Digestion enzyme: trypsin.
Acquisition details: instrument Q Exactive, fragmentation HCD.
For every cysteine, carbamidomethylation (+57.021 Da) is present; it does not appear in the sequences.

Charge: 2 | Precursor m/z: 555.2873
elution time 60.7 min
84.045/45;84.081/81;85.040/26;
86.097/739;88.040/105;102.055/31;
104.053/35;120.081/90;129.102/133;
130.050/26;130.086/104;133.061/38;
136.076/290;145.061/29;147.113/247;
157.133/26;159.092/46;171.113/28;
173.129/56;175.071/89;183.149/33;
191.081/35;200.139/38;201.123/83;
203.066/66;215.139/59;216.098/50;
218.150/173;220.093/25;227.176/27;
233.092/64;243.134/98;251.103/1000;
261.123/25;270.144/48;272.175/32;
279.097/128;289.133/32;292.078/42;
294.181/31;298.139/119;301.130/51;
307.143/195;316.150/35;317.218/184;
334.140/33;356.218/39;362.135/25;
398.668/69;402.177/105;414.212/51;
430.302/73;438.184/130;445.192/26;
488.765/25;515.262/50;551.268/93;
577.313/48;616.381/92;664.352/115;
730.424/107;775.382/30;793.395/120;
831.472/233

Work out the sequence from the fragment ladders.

Converting the precursor at m/z 555.2873 (2+) to neutral mass gives 1108.560 Da.

The y-ion series, read from the C-terminus, with a start of 19.018 (water plus a proton):
y1 147.113: +128.095 = K
y2 218.150: +71.037 = A
y3 317.218: +99.068 = V
y4 430.302: +113.084 = L/I
y5 616.381: +186.079 = W
y6 730.424: +114.043 = N
y7 831.472: +101.048 = T
Delta mass, final y ion to intact peptide (MH+): 278.10 = a gap that may be D + Y, or F + M, or M + M(+15.99) (this step gives no order)

That gives <278.10>TNWLVAK; these steps do not settle the rest. Leu and Ile weigh the same, so both are written L.

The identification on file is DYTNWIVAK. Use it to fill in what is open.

DY accounts for the 278.10 gap (calc. 278.090).
Calculated mass 1108.555 Da; observed 1108.560 Da.

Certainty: 0.99
Marked peaks: 84.08 Imm-K-NH3; 86.10 Imm-L/I; 88.04 a1; 129.10 y1-H2O; 130.09 y1-NH3; 136.08 Imm-Y; 147.11 y1; 159.09 Imm-W; 171.11 internal VA; 200.14 y2-H2O; 201.12 y2-NH3; 216.10 internal TN; 218.15 y2; 251.10 a2; 279.10 b2; 301.13 internal NW; 317.22 y3; 362.14 b3-H2O; 402.18 internal TNW; 414.21 internal NWI; 430.30 y4; 488.77 y8-H2O 2+; 515.26 internal TNWI; 616.38 y5; 730.42 y6; 831.47 y7